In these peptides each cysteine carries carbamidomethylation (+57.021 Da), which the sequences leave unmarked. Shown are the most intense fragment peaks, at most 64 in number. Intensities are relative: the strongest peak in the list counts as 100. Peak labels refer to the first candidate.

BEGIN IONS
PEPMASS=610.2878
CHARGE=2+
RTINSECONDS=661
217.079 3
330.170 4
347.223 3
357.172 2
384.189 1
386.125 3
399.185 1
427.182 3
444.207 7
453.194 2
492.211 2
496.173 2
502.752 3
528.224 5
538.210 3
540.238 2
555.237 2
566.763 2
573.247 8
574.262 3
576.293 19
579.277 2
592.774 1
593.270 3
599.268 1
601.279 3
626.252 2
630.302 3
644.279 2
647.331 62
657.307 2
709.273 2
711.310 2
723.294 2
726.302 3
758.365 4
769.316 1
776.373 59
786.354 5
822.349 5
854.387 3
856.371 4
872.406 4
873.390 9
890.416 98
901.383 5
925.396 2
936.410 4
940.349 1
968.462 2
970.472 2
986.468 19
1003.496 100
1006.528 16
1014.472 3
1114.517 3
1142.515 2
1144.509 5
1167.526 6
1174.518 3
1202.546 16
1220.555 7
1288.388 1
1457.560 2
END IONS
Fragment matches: 347.223 -> y3 +TVK | 576.293 -> y5 +ND | 647.331 -> y6 +A | 776.373 -> y7 +E | 890.416 -> y8 +N | 1003.496 -> y9 +L | 217.079 -> b2 +SE | 444.207 -> b4 +LN | 573.247 -> b5 +E | 644.279 -> b6 +A | 630.302 -> y6-NH3 | 758.365 -> y7-H2O | 872.406 -> y8-H2O | 873.390 -> y8-NH3 | 986.468 -> y9-NH3 | 1114.517 -> y10-H2O | 427.182 -> b4-NH3 | 555.237 -> b5-H2O | 601.279 -> prec-H2O^2 | 357.172 -> internal ELN
Best candidate: SELNEANDTVK
Match probability: 0.99
Not ruled out: none found
Theoretical neutral mass: 1218.5728 Da; Precursor mass error: -9.6 ppm; Share of listed intensity explained: 73%; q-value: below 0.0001; Precursor neutral mass: 1218.561 Da; Order not fixed by the main ion series: S1-E2, N7-D8, T9-K11

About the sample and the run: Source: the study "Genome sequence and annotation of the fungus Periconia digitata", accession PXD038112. The material is from Periconia digitata. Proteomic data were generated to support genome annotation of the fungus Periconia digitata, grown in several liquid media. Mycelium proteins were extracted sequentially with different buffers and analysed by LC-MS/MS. Conditions of this sample: strain: Y3 (CNCM I-4278); material: mycelium. Peptides were produced with trypsin as the protease. These spectra were measured on timsTOF Pro.